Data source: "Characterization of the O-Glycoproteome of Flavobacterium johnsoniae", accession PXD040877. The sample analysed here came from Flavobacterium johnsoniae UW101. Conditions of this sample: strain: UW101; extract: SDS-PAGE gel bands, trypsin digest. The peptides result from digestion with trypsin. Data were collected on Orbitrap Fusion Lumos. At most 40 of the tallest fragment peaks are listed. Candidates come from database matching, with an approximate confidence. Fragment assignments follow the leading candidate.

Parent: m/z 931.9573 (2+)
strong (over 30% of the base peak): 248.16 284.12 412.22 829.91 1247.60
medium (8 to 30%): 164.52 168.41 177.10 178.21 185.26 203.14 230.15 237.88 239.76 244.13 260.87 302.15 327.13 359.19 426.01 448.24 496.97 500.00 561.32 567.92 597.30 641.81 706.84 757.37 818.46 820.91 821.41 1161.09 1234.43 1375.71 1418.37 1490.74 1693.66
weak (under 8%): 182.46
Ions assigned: 177.10 = a2, 230.15 = y2-H2O, 244.13 = internal-DK, 248.16 = y2, 284.12 = internal-PAD, 302.15 = b3, 359.19 = y3-H2O, 412.22 = internal-PADK, 448.24 = y4, 561.32 = y5, 597.30 = internal-PADKNA, 818.46 = y7, 820.91 = y15-H2O²⁺, 821.41 = y15-NH3²⁺, 829.91 = y15²⁺, 1247.60 = y11, 1375.71 = y12, 1490.74 = y13
Candidate peptides:
- GFPADKNAEDKELAETK (confidence 0.99)
Calculated mass: 1861.9058 Da | Backbone bonds with an ion: 9 of 16 | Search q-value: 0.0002 | Species: Flavobacterium johnsoniae | Order not fixed by the main ion series: G1-F2, N7-D10, K11-E12, A14-E15, T16-K17